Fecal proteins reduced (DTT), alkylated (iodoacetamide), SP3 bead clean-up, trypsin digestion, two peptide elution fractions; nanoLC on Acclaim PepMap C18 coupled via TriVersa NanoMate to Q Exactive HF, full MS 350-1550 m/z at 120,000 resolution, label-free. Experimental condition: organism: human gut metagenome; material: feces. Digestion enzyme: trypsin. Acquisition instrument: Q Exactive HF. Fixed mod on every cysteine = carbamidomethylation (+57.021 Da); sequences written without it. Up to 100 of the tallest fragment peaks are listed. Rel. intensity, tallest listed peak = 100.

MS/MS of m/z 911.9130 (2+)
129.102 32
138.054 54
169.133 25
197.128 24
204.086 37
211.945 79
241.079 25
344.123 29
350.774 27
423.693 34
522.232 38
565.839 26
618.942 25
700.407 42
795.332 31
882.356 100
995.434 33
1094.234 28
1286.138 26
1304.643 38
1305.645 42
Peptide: EMEEPVLLSGTDGCGTK
ID confidence: 90%
Intensity explained: 40% | Bond coverage: 5 of 16 | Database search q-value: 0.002 | Neutral mass: 1821.811 Da | Order not fixed by the main ion series: E1-E4, P5-L7, G10-D12, G13-K17
Assignments: {"y1-H2O": 129.102, "y5": 522.232, "y8": 795.332, "y9": 882.356, "y10": 995.434, "y13": 1304.643, "y13 M+1": 1305.645}